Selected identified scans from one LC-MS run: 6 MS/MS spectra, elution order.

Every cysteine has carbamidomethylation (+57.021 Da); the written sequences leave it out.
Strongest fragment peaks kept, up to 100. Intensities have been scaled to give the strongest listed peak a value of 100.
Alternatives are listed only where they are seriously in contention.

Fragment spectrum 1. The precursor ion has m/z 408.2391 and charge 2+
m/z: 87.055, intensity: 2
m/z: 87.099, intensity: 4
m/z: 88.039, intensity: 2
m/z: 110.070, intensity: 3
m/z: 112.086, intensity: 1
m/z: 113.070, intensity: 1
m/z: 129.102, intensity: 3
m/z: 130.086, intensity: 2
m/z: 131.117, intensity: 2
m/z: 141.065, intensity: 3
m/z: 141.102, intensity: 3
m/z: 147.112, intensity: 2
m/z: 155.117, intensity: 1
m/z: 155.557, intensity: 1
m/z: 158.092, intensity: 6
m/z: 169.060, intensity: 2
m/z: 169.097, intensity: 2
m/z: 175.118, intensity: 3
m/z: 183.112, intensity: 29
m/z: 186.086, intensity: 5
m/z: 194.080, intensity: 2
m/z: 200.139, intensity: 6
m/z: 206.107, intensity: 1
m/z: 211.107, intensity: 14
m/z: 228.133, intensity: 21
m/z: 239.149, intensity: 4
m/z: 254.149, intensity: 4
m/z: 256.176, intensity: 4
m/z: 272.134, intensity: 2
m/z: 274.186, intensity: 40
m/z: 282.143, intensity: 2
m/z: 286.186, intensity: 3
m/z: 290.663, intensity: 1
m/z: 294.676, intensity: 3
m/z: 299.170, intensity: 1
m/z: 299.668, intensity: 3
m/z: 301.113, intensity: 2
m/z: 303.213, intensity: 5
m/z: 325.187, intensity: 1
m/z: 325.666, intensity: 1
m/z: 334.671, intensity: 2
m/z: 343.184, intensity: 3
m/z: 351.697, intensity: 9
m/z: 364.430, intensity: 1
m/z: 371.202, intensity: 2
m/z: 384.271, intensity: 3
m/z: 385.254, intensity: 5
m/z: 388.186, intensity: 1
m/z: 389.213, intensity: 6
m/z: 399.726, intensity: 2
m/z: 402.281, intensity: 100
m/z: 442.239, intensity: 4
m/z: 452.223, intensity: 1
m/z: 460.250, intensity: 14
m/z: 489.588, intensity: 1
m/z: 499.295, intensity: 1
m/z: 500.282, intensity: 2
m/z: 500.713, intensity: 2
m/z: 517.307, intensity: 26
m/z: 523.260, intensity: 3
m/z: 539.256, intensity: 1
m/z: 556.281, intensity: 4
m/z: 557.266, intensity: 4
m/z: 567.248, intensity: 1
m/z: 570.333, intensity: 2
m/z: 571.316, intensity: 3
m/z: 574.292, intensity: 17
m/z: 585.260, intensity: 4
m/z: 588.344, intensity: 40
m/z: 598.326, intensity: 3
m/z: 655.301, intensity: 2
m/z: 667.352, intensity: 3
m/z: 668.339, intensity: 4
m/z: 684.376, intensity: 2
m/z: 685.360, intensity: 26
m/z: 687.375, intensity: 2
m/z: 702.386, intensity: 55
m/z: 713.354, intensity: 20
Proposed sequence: LNADVRK - near certain
Precursor neutral mass: 814.464 Da
Fragment annotation: {"y3+": 402.281, "y6+": 702.386, "y5+": 588.344, "y6-NH3+": 685.360, "y4+": 517.307, "b2+": 228.133, "b2-NH3+": 211.107, "y6++": 351.697, "internal NA-CO": 158.092, "a2+": 200.139, "y2+": 303.213, "y3-NH3+": 385.254, "internal NA": 186.086, "internal VR": 256.176, "internal ADVR": 442.239, "y6-NH3++": 343.184, "y3-H2O+": 384.271, "y2-NH3+": 286.186, "y1-H2O+": 129.102, "y5-NH3+": 571.316, "y5++": 294.676, "prec-NH3++": 399.726, "Imm-D": 88.039, "internal NAD": 301.113, "Imm-N": 87.055, "y6-H2O+": 684.376, "internal DVR": 371.202, "y1+": 147.112, "b3-NH3+": 282.143, "y5-H2O+": 570.333, "y1-NH3+": 130.086, "y4-NH3+": 500.282, "y4-H2O+": 499.295, "Imm-R-NH3": 112.086, "b3+": 299.170}

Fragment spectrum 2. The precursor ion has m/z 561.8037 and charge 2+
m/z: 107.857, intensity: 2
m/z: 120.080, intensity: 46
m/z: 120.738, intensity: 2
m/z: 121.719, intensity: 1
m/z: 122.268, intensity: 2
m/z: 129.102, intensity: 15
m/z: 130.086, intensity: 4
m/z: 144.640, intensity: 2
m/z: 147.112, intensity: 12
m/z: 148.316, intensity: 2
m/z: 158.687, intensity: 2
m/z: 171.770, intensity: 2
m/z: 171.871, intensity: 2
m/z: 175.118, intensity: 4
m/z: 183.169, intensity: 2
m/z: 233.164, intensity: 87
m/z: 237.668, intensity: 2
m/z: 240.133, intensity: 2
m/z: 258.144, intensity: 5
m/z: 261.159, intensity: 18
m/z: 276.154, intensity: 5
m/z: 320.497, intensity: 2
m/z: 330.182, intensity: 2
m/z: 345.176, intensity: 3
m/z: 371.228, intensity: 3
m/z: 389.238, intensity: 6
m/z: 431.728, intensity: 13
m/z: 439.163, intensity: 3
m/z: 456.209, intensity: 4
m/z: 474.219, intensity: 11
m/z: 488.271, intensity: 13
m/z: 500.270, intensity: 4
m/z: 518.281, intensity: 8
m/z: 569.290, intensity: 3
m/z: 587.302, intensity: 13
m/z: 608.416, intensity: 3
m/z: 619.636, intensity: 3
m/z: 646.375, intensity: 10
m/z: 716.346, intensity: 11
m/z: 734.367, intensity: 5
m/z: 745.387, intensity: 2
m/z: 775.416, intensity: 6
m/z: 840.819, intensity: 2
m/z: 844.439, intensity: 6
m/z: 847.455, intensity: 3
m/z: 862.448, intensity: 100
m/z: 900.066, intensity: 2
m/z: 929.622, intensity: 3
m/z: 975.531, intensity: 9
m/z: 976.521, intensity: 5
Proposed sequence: FISEKEIEK - near certain
Precursor neutral mass: 1121.593 Da
Fragment annotation: {"y7+": 862.448, "a2+": 233.164, "Imm-F": 120.080, "b2+": 261.159, "y1-H2O+": 129.102, "y8++": 488.271, "y7++": 431.728, "y1+": 147.112, "internal SEKE": 474.219, "y5+": 646.375, "y8+": 975.531, "y4+": 518.281, "y7-H2O+": 844.439, "y3+": 389.238, "y6+": 775.416, "b6+": 734.367, "y2-H2O+": 258.144, "y2+": 276.154, "y1-NH3+": 130.086, "y4-H2O+": 500.270, "internal SEK": 345.176, "b7+": 847.455, "y3-H2O+": 371.228, "b3-H2O+": 330.182}

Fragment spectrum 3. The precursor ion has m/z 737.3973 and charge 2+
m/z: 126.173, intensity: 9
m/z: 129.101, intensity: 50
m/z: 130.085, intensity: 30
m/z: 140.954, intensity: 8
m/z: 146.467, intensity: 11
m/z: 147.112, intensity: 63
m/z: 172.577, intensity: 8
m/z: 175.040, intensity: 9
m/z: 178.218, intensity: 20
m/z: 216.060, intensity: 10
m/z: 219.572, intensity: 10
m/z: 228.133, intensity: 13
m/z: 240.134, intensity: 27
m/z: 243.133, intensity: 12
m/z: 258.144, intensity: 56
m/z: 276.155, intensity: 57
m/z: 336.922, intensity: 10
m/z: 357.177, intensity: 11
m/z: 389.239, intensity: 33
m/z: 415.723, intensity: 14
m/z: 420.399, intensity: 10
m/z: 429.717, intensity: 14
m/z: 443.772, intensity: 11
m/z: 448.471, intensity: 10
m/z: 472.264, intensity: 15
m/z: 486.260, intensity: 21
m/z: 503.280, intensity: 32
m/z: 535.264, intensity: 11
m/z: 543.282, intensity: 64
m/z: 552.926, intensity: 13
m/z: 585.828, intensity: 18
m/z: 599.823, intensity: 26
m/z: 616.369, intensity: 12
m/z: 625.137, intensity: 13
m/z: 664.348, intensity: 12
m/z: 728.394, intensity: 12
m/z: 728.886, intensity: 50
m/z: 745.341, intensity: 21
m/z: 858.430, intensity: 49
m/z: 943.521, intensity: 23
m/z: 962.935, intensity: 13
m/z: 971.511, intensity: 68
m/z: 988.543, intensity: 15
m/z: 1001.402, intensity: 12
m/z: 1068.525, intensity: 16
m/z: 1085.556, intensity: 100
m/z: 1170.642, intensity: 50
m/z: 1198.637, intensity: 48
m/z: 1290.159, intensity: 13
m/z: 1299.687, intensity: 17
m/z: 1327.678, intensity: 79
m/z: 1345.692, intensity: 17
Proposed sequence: SKDREELINLEK - near certain
Precursor neutral mass: 1472.780 Da
Fragment annotation: {"b9+": 1085.556, "b11+": 1327.678, "b8+": 971.511, "b9++": 543.282, "y1+": 147.112, "y2+": 276.155, "y2-H2O+": 258.144, "a10+": 1170.642, "prec-NH3++": 728.886, "y1-H2O+": 129.101, "b7+": 858.430, "b10+": 1198.637, "y3+": 389.239, "y4+": 503.280, "y1-NH3+": 130.085, "b10++": 599.823, "a8+": 943.521, "b6+": 745.341, "b8++": 486.260, "a11+": 1299.687, "b9-NH3+": 1068.525, "b7++": 429.717, "internal IN": 228.133, "b11++": 664.348, "prec-H2O++": 728.394, "internal EL": 243.133, "y5+": 616.369, "internal NLE": 357.177}

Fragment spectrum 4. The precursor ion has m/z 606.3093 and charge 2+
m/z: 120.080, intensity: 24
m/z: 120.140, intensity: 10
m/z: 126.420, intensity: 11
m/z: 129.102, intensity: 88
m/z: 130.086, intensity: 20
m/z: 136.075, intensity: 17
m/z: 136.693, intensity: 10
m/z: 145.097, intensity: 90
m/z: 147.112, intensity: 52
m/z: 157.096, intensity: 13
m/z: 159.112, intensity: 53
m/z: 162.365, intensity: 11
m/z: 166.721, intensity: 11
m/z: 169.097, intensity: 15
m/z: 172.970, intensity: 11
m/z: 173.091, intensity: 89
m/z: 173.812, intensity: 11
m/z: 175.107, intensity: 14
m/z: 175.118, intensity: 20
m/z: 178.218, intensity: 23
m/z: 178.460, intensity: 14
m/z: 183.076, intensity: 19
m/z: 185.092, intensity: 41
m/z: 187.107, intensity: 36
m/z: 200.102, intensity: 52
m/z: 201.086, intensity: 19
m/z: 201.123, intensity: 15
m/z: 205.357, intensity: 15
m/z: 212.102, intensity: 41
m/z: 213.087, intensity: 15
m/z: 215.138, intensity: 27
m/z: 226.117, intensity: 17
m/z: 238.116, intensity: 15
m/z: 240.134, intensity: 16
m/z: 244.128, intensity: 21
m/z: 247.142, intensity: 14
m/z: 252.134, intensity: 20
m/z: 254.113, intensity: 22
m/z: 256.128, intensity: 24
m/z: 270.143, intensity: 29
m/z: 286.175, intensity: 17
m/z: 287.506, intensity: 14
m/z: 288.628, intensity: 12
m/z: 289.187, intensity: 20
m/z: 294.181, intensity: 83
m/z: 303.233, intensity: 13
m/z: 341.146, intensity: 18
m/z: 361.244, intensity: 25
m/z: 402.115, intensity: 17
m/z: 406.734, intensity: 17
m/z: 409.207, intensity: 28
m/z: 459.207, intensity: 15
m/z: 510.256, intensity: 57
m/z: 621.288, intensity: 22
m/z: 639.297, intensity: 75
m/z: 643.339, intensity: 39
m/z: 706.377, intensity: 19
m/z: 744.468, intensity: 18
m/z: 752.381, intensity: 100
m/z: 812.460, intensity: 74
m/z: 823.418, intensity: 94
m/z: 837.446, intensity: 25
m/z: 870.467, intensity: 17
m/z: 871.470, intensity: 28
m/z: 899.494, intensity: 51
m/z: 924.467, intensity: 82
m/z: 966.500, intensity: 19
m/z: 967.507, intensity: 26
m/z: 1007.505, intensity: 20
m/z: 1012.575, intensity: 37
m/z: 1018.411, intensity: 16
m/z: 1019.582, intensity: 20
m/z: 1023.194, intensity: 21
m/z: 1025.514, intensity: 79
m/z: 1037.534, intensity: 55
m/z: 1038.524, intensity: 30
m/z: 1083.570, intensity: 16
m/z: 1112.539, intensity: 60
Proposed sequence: VSTTALETDFK - near certain
Precursor neutral mass: 1210.604 Da
Fragment annotation: {"y6+": 752.381, "y7+": 823.418, "y1-H2O+": 129.102, "y2+": 294.181, "y8+": 924.467, "y9+": 1025.514, "y5+": 639.297, "y10+": 1112.539, "y4+": 510.256, "a2+": 159.112, "y1+": 147.112, "b2+": 187.107, "b3-H2O+": 270.143, "y3+": 409.207, "Imm-F": 120.080, "y5-H2O+": 621.288, "y9-H2O+": 1007.505, "y1-NH3+": 130.086, "internal TAL": 286.175, "internal LETD": 459.207, "b2-H2O+": 169.097}

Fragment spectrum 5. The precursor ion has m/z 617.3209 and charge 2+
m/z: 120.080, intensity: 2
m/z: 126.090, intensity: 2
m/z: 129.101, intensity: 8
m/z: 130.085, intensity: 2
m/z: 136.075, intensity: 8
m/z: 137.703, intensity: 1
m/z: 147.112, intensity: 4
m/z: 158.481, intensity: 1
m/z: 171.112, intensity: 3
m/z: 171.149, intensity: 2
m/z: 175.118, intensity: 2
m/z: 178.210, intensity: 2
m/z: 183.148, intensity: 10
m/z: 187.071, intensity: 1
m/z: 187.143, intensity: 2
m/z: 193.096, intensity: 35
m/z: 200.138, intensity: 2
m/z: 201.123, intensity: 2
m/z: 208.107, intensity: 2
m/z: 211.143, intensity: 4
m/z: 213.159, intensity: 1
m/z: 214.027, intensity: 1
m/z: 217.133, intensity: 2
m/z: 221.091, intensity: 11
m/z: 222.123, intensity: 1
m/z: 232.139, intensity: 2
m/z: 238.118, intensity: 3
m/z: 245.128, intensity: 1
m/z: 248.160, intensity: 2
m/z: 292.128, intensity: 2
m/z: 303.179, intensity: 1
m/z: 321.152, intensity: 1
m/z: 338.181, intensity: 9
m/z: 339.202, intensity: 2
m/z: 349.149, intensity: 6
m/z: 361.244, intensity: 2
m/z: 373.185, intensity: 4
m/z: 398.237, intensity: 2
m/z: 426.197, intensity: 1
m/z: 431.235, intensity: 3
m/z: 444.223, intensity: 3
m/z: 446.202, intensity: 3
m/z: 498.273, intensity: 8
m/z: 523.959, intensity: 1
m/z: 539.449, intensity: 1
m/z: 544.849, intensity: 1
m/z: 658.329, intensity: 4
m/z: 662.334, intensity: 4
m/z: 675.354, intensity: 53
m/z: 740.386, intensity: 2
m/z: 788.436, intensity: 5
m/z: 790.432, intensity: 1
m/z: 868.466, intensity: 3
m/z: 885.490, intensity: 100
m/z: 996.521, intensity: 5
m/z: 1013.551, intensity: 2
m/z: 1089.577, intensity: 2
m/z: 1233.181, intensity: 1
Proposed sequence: GYQPIPFQAGR - near certain
Precursor neutral mass: 1232.627 Da
Fragment annotation: {"y8+": 885.490, "y6+": 675.354, "a2+": 193.096, "b2+": 221.091, "internal PI-CO": 183.148, "y6++": 338.181, "Imm-Y": 136.075, "b3+": 349.149, "y7+": 788.436, "y9-NH3+": 996.521, "internal PI": 211.143, "y6-NH3+": 658.329, "internal PFQ": 373.185, "b4+": 446.202, "y8-NH3+": 868.466, "y4+": 431.235, "internal PFQA": 444.223, "Imm-F": 120.080, "internal PF-CO": 217.133, "internal YQ": 292.128, "internal QPI": 339.202, "y9+": 1013.551, "y1+": 175.118, "y2+": 232.139, "y3+": 303.179, "internal PF": 245.128, "a3+": 321.152}

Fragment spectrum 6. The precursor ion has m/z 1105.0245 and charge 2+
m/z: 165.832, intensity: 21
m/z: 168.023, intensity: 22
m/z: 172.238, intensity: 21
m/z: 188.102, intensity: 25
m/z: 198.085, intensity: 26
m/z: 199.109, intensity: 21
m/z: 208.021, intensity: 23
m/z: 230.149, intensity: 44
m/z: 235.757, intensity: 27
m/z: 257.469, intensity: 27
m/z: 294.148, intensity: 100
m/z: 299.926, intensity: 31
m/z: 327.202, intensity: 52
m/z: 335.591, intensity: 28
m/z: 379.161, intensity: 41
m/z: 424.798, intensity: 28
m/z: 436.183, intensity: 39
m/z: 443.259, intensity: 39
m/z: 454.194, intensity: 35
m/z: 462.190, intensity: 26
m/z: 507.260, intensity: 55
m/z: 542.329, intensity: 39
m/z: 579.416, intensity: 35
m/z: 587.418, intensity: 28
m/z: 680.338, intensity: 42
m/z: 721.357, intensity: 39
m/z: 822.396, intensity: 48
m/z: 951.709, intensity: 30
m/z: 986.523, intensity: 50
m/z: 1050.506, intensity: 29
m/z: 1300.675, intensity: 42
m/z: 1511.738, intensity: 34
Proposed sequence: QSPTGVQM[Oxidation]NSIDLTDVNVM[Oxidation]K - very likely
Precursor neutral mass: 2208.034 Da
Fragment annotation: {"y2+": 294.148, "y4+": 507.260, "y7+": 822.396, "y2-CH4SO+": 230.149, "y12-CH4SO+": 1300.675, "b7-H2O+": 680.338, "y4-CH4SO+": 443.259, "y5-CH4SO+": 542.329, "y6+": 721.357, "b5-NH3+": 454.194, "y13+": 1511.738, "y9+": 1050.506, "b2-H2O+": 198.085, "a2+": 188.102}

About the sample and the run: The sample derives from Flavobacterium johnsoniae UW101. The sample: strain: UW101; extract: SDS-PAGE gel bands, trypsin digest. Proteolytic enzyme: trypsin. Mass spectrometer: Orbitrap Fusion Lumos.